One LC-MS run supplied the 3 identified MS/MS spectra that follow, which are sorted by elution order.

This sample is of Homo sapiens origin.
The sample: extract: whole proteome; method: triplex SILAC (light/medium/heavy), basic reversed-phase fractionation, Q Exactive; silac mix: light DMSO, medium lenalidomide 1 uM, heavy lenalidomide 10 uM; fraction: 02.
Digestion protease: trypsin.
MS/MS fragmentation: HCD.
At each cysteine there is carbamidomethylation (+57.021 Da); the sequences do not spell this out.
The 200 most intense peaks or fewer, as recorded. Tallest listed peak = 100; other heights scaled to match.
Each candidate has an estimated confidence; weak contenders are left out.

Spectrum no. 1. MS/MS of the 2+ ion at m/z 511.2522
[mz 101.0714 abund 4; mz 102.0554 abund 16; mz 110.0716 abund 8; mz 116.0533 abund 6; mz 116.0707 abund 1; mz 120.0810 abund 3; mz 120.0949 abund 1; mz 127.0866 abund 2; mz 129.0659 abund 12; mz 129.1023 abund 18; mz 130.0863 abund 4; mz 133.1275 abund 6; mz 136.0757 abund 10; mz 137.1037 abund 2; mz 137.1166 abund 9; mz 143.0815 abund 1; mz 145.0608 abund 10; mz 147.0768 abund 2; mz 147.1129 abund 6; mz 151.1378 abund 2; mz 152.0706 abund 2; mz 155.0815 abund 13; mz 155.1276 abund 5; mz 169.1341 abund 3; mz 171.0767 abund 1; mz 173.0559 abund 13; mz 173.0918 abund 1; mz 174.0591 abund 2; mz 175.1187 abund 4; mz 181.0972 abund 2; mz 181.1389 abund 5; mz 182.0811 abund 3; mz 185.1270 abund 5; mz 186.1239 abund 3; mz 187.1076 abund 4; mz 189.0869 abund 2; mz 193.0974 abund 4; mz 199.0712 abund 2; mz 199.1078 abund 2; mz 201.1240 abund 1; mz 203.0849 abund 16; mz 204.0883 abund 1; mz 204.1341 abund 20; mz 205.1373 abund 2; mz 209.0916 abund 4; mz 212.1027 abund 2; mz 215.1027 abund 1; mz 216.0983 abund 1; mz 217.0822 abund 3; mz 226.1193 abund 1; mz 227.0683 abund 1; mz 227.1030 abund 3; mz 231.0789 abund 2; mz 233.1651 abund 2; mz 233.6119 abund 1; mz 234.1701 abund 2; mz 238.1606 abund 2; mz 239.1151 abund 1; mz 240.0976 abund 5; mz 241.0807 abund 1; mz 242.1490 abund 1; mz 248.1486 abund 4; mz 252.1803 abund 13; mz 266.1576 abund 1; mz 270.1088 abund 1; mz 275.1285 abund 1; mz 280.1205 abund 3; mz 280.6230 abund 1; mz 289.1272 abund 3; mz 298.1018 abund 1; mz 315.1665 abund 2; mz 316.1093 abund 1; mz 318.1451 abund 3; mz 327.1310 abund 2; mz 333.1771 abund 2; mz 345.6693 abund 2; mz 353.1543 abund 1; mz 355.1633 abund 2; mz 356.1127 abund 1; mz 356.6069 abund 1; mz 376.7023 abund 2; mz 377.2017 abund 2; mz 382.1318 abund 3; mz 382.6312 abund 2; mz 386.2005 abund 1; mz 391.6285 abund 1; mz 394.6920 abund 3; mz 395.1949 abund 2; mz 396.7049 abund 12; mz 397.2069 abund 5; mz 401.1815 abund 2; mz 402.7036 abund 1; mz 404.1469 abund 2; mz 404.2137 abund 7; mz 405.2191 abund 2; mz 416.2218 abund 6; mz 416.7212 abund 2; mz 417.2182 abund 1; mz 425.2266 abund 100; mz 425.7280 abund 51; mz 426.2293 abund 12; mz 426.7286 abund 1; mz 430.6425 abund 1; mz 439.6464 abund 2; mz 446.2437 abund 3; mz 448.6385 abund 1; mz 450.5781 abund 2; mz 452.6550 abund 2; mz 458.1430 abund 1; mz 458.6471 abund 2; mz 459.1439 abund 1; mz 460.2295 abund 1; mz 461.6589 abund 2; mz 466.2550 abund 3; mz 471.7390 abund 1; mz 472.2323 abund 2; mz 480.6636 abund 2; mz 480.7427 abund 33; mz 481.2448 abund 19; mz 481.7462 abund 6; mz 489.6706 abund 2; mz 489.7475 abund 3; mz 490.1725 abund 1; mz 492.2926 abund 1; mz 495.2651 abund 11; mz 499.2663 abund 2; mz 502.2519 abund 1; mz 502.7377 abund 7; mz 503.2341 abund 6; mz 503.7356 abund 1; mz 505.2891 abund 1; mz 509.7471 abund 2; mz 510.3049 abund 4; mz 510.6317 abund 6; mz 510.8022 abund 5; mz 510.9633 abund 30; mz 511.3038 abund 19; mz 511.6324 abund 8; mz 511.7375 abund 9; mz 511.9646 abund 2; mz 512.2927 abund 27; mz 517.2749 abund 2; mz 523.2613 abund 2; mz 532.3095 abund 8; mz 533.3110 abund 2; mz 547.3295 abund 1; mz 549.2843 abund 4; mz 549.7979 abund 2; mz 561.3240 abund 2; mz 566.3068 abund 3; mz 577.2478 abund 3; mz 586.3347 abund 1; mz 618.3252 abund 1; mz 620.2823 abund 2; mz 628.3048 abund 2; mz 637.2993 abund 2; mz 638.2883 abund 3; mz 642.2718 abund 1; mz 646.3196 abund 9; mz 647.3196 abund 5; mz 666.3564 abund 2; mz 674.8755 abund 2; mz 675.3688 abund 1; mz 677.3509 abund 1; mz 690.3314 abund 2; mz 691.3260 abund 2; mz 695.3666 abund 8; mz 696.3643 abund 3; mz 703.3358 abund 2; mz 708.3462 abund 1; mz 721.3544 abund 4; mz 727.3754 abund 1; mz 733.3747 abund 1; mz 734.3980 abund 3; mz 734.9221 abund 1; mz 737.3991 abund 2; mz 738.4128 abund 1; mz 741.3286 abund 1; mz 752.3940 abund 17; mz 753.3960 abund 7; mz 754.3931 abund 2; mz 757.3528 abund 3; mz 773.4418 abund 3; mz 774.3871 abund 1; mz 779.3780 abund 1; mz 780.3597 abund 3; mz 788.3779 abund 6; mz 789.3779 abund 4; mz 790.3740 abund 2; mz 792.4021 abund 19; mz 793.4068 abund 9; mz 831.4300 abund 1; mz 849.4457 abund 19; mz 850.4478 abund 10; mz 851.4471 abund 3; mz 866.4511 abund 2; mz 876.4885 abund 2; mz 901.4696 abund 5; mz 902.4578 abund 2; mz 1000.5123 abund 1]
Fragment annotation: y1 = 147.1129, y2 = 204.1341, y3 = 333.1771, y4 = 404.2137, y5 = 532.3095, y6 = 695.3666, y7 = 752.3940, y7^2 = 376.7023, y8 = 849.4457, y8^2 = 425.2266, b1 = 173.0559, b2 = 270.1088, b3 = 327.1310, y1-H2O = 129.1023, y1-NH3 = 130.0863, y2-H2O = 186.1239, y2-NH3 = 187.1076, y3-H2O = 315.1665, y4-H2O = 386.2005, y8-H2O = 831.4300, y8-H2O^2 = 416.2218, a1 = 145.0608, p-NH3^2 = 502.7377, PGY internal = 318.1451, PGYKA internal = 517.2749, PGYKAE internal = 646.3196, Imm-E = 102.0554, Imm-Y = 136.0757, b1 M+1 = 174.0591, y2 M+1 = 205.1373, y7^2 M+1 = 377.2017, y4 M+1 = 405.2191, y8-H2O^2 M+1 = 416.7212, y8^2 M+1 = 425.7280, y8^2 M+2 = 426.2293, y8^2 M+3 = 426.7286, y5 M+1 = 533.3110, PGYKAE internal M+1 = 647.3196, y6 M+1 = 696.3643, y7 M+1 = 753.3960, y7 M+2 = 754.3931, y8 M+1 = 850.4478, y8 M+2 = 851.4471
Candidate: (+43.01)-EPGYKAEGK, 0.99
Mods: carbamylation on the N-terminus
Backbone bonds with an ion: 8 of 8
Source protein: Thyroid hormone receptor-associated protein 3 (THRAP3, Q9Y2W1)
Order taken from the database: none

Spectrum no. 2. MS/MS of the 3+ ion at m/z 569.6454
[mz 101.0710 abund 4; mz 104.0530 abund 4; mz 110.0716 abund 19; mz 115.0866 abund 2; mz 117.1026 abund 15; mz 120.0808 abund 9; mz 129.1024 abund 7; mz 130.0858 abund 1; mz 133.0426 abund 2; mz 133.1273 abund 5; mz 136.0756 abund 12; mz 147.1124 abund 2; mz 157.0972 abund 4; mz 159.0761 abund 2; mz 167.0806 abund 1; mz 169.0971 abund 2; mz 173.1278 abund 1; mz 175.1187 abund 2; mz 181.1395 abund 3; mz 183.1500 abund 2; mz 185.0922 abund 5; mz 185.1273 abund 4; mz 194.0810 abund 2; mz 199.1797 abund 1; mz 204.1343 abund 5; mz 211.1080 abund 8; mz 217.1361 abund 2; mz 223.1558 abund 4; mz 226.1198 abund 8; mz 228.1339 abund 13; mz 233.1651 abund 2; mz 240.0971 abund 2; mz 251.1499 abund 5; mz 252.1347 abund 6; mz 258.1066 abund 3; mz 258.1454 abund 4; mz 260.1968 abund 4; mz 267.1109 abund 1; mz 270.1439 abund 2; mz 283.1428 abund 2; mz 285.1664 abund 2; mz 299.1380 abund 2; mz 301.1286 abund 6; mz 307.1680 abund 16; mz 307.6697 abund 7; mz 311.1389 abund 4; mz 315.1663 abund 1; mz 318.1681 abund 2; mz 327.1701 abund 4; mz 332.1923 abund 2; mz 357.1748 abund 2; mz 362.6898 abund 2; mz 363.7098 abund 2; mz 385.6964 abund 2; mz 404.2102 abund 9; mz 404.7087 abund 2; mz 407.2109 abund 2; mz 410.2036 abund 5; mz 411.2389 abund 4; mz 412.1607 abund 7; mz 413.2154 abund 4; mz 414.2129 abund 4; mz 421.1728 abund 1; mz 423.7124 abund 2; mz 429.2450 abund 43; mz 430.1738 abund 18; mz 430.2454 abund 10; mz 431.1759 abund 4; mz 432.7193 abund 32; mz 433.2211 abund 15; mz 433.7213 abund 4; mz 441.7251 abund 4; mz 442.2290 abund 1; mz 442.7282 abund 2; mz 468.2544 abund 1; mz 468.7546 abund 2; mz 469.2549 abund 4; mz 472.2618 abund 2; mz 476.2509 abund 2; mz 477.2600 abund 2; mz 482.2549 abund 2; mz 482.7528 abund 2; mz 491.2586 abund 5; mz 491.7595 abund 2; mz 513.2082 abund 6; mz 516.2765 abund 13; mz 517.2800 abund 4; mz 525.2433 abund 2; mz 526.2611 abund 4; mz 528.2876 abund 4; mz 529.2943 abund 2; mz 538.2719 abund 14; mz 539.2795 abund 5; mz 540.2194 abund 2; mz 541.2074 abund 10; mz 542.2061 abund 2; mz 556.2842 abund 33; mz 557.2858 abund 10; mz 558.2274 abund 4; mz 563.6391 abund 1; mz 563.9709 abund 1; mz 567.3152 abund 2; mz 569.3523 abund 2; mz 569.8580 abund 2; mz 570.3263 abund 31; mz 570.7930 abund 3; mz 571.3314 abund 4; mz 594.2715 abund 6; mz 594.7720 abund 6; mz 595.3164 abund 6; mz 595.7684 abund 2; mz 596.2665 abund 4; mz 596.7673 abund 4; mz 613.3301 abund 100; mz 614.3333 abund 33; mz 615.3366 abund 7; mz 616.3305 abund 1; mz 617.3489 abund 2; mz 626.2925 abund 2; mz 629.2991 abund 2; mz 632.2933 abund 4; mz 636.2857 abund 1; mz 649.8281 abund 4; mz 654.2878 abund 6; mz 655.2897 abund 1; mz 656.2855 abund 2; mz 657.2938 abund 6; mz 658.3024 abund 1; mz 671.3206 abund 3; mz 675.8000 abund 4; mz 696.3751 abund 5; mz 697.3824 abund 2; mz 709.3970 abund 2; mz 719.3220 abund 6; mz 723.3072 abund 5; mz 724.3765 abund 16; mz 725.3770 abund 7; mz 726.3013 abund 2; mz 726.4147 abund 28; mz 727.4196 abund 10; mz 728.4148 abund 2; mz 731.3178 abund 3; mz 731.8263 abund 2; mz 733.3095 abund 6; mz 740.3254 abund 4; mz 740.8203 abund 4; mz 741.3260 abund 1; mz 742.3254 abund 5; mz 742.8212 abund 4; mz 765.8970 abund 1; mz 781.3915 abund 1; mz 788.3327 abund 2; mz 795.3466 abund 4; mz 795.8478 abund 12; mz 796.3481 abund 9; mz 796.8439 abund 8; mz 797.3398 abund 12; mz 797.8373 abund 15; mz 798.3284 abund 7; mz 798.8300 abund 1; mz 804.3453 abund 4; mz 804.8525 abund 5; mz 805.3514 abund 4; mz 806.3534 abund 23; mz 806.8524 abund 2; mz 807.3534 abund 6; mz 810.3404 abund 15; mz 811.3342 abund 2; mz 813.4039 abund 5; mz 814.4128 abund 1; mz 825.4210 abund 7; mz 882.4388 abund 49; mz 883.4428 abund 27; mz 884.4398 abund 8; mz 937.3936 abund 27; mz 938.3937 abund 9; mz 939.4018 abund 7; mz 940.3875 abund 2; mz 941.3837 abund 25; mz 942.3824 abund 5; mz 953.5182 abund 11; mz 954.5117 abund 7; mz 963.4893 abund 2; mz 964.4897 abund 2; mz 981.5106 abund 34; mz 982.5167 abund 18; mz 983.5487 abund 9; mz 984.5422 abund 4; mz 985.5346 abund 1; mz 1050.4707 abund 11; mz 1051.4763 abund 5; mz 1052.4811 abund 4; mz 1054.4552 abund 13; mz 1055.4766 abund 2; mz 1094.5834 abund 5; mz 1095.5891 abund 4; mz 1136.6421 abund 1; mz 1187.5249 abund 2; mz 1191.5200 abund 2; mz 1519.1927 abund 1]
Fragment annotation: y1 = 147.1124, y2 = 204.1343, y3 = 332.1923, y4 = 429.2450, y5 = 516.2765, y6 = 613.3301, y6^2 = 307.1680, y7 = 726.4147, y7^2 = 363.7098, y10 = 983.5487, b3 = 285.1664, b5 = 469.2549, b6 = 556.2842, b7^2 = 327.1701, b8 = 724.3765, b8^2 = 362.6898, b9 = 825.4210, b9^2 = 413.2154, b10 = 882.4388, b10^2 = 441.7251, b11 = 981.5106, b11^2 = 491.2586, b12 = 1094.5834, y1-H2O = 129.1024, y1-NH3 = 130.0858, y3-NH3 = 315.1663, y6-H2O = 595.3164, y12-H2O^2 = 567.3152, b6-H2O = 538.2719, b7-H2O^2 = 318.1681, b9-H2O^2 = 404.2102, b10-H2O^2 = 432.7193, b11-NH3 = 964.4897, b11-H2O^2 = 482.2549, a6 = 528.2876, a8 = 696.3751, a11 = 953.5182, p-H2O^3 = 563.6391, GV internal = 157.0972, TG internal = 159.0761, PS-H2O internal = 167.0806, AP internal = 169.0971, PS internal = 185.0922, PQ internal = 226.1198, PAT-H2O internal = 252.1347, TGV internal = 258.1454, PAT internal = 270.1439, SPAT internal = 357.1748, PSPQ internal = 410.2036, Imm-Q = 101.0710, y6^2 M+1 = 307.6697, b9-H2O^2 M+1 = 404.7087, y4 M+1 = 430.2454, b10-H2O^2 M+1 = 433.2211, b10-H2O^2 M+2 = 433.7213, b10^2 M+1 = 442.2290, b10^2 M+2 = 442.7282, b11-H2O^2 M+1 = 482.7528, b11^2 M+1 = 491.7595, y5 M+1 = 517.2800, a6 M+1 = 529.2943, b6-H2O M+1 = 539.2795, b6 M+1 = 557.2858, p-H2O^3 M+1 = 563.9709, y6 M+1 = 614.3333, y6 M+2 = 615.3366, a8 M+1 = 697.3824, b8 M+1 = 725.3770, y7 M+1 = 727.4196, b10 M+1 = 883.4428, b10 M+2 = 884.4398, b11 M+1 = 982.5167, b12 M+1 = 1095.5891
Candidate: RGAPSSPATGVLPSPQGK, 0.99
Mods: none
Backbone bonds with an ion: 14 of 17
Source protein: Nucleoporin NUP188 (NUP188, Q5SRE5)
Order taken from the database: R1-A3, P4-S5

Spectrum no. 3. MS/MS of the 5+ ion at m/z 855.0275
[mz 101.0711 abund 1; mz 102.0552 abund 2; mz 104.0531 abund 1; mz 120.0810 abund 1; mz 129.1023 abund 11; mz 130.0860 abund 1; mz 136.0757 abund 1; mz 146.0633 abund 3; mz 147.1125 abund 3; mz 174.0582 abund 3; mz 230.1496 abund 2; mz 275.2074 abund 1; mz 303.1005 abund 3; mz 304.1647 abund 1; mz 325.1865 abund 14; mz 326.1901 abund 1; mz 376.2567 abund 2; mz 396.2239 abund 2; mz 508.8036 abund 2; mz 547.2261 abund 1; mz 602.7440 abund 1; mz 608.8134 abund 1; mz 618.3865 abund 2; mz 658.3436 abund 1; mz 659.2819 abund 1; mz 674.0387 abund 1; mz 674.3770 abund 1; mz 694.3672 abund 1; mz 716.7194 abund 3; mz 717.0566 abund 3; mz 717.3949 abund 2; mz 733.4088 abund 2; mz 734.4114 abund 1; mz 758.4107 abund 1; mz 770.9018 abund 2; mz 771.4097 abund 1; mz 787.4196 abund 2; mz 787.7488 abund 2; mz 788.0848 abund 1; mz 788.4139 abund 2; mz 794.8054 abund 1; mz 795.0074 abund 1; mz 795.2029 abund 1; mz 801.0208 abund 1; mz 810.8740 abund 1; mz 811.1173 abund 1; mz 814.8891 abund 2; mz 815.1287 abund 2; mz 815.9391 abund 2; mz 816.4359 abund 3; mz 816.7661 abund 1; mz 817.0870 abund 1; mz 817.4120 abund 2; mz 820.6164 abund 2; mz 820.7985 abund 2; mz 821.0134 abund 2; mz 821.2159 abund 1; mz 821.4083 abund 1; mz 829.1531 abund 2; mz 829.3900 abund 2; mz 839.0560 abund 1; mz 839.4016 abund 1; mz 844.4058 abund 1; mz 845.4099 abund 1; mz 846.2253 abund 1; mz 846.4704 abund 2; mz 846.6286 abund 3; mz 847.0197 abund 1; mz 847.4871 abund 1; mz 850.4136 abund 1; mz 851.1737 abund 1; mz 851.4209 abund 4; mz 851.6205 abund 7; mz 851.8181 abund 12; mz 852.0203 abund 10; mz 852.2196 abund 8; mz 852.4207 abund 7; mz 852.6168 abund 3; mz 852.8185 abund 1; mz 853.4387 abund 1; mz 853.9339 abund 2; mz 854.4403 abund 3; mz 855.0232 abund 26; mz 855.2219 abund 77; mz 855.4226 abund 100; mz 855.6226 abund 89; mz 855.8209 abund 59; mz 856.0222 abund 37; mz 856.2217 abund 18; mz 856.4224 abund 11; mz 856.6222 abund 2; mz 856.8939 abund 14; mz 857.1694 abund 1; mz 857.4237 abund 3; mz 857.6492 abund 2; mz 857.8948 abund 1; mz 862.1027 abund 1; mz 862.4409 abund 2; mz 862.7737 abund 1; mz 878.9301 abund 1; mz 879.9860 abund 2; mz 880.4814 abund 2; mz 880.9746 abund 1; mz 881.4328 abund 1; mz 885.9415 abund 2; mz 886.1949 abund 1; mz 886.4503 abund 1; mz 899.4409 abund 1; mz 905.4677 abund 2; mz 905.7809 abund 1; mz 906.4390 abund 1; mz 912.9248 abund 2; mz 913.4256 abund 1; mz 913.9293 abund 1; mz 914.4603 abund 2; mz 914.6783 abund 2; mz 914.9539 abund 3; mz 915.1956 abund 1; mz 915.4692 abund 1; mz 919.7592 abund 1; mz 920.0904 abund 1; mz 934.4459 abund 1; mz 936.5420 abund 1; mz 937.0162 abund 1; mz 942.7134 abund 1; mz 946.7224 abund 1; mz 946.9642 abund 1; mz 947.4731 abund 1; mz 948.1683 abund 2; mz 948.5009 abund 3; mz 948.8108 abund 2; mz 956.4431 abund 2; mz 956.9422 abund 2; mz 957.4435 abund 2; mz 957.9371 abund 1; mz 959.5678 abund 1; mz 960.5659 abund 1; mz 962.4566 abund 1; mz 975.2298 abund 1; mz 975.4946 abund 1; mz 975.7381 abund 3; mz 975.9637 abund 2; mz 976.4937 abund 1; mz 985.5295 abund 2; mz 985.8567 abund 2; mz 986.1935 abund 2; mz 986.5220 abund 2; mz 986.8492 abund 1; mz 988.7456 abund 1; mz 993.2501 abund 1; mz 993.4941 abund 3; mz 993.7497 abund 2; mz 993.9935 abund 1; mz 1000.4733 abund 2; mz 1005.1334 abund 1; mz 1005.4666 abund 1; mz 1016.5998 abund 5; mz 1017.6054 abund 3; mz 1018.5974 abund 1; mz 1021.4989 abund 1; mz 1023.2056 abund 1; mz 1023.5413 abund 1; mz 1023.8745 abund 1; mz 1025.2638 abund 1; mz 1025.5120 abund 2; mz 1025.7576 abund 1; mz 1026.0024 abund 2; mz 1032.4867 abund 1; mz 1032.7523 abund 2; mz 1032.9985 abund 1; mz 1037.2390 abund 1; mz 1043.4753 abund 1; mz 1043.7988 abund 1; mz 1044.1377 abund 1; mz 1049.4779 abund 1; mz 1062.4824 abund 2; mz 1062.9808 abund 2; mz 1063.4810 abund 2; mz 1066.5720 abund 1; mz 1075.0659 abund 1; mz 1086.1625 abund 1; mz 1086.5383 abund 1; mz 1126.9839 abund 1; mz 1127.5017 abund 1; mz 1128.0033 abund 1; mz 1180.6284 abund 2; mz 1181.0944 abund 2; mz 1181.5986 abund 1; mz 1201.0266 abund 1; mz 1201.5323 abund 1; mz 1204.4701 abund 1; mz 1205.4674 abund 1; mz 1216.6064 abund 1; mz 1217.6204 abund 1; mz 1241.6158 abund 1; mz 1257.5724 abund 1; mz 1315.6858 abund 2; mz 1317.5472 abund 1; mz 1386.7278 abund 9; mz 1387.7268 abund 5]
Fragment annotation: y1 = 147.1125, y2 = 275.2074, y3 = 376.2567, y5 = 618.3865, y6 = 733.4088, y8 = 959.5678, y9 = 1016.5998, y9^2 = 508.8036, y13^2 = 758.4107, y14^2 = 815.9391, y15^2 = 879.9860, y16^2 = 936.5420, y18^3 = 716.7194, y20^2 = 1180.6284, y20^3 = 787.4196, y21^3 = 816.4359, y22^3 = 862.1027, y25^3 = 985.5295, y26^3 = 1023.2056, b1 = 174.0582, b2 = 303.1005, b10 = 1204.4701, b10^2 = 602.7440, b11 = 1317.5472, b11^2 = 659.2819, b14^2 = 844.4058, b15^2 = 912.9248, b16^2 = 956.4431, b18^2 = 1062.4824, b19^2 = 1126.9839, b24^3 = 962.4566, b25^3 = 1005.1334, y1-H2O = 129.1023, y1-NH3 = 130.0860, a1 = 146.0633, p-H2O^5 = 851.4209, p-NH3^5 = 851.6205, p^5 = 855.0232, Imm-Q = 101.0711, Imm-E = 102.0552, Imm-M = 104.0531, Imm-F = 120.0810, y18^3 M+1 = 717.0566, y18^3 M+2 = 717.3949, y6 M+1 = 734.4114, y20^3 M+1 = 787.7488, y20^3 M+2 = 788.0848, y20^3 M+3 = 788.4139, y21^3 M+1 = 816.7661, p-NH3^5 M+1 = 851.8181, p-NH3^5 M+2 = 852.0203, p-NH3^5 M+3 = 852.2196, p^5 M+1 = 855.2219, p^5 M+2 = 855.4226, p^5 M+3 = 855.6226, y22^3 M+1 = 862.4409, y22^3 M+2 = 862.7737, y15^2 M+1 = 880.4814, b15^2 M+1 = 913.4256, b15^2 M+2 = 913.9293, b16^2 M+1 = 956.9422, b16^2 M+2 = 957.4435, b16^2 M+3 = 957.9371, y8 M+1 = 960.5659, y25^3 M+1 = 985.8567, y25^3 M+2 = 986.1935, y25^3 M+3 = 986.5220, b25^3 M+1 = 1005.4666, y9 M+1 = 1017.6054, y26^3 M+1 = 1023.5413, y26^3 M+2 = 1023.8745, b18^2 M+1 = 1062.9808, b18^2 M+2 = 1063.4810, b10 M+1 = 1205.4674
Candidate: (+42.01)-MEADKDDTQQILKEHSPDEFIKDEQNKGLIDEITKK, 0.99
Mods: acetylation on the N-terminus
Backbone bonds with an ion: 22 of 35
Source protein: N-myc-interactor (NMI, Q13287)
Order taken from the database: A3-Q10, L12-E14, P17-D18, N26-K27, E32-I33